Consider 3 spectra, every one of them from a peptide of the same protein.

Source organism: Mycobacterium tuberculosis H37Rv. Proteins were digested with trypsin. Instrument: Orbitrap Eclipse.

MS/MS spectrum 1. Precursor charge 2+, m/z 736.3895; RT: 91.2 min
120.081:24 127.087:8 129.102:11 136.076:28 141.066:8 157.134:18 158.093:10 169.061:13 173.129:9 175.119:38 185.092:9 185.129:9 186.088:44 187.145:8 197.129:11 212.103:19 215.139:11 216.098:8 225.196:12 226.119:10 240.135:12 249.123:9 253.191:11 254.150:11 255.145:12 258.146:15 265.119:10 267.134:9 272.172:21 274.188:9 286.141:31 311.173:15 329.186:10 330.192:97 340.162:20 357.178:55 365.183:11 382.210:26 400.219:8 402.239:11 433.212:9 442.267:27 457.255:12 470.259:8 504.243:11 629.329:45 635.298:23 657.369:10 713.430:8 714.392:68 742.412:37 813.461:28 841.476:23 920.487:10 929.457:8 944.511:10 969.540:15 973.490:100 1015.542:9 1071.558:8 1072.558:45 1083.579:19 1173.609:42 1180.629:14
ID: ANITVC(+57.02)VGGGIGTPR (99%)
Marked peaks: a2 at 158.093; b2-NH3 at 169.061; y1 at 175.119; b2 at 186.088; y2-NH3 at 255.145; y2 at 272.172; y7 2+ at 329.186; b4-H2O at 382.210; b4 at 400.219; y7 at 657.369; y8 at 714.392; y9 at 813.461; b10 at 929.457; y10 at 973.490; y11 at 1072.558; y12 at 1173.609

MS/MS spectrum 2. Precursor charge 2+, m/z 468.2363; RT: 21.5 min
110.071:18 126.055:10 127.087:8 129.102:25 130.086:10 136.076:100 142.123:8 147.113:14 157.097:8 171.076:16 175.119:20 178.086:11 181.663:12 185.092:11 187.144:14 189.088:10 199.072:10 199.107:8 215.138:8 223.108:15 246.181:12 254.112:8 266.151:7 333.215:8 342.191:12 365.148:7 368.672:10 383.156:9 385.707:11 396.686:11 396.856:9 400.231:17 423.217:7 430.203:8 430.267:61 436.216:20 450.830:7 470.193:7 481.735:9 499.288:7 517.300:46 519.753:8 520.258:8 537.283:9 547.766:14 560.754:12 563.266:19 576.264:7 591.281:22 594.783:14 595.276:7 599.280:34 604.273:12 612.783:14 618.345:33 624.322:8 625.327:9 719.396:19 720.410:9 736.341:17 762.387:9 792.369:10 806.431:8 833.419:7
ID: ESTTSPSVK (99%)
Marked peaks: y1-H2O at 129.102; y1-NH3 at 130.086; y1 at 147.113; a2 at 189.088; b2-H2O at 199.072; y2 at 246.181; y3 at 333.215; y4 at 430.267; y5-H2O at 499.288; y5 at 517.300; y6 at 618.345; y7 at 719.396; y8 at 806.431

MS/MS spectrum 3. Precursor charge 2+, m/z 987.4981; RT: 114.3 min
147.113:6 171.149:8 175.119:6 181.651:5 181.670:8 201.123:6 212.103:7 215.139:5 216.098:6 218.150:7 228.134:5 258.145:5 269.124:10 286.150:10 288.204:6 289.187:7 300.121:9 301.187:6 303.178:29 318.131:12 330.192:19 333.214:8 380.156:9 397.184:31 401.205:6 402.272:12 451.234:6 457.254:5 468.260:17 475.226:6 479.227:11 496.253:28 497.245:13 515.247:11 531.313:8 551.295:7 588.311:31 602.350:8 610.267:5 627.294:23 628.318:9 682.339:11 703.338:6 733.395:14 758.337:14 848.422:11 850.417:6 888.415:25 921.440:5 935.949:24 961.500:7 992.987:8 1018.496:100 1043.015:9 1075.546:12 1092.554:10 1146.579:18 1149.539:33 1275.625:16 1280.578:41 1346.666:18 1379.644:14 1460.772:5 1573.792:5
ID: ADLTGGLAEANLDMAELAAK (99%)
Marked peaks: y1 at 147.113; y2-NH3 at 201.123; internal-TGG at 216.098; y2 at 218.150; internal-GGL at 228.134; y3 at 289.187; b4 at 401.205; y4 at 402.272; b6 at 515.247; y5 at 531.313; y6 at 602.350; y7 at 733.395; y8 at 848.422; y9 at 961.500; y10 at 1075.546; y11 at 1146.579; y12 at 1275.625; y13 at 1346.666; y16 at 1573.792
Looks chimeric with: VVPGGGQVMMPAFDIGDAGR (2+), giving y1 at 175.119; y3 at 303.178; y5 at 475.226; y6 at 588.311; y7 at 703.338; y9 at 921.440; y10 at 1018.496; y11 at 1149.539; y12 at 1280.578; y13 at 1379.644

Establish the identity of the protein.
Probable fatty acid synthase Fas (Fatty acid synthetase) (fas, P95029).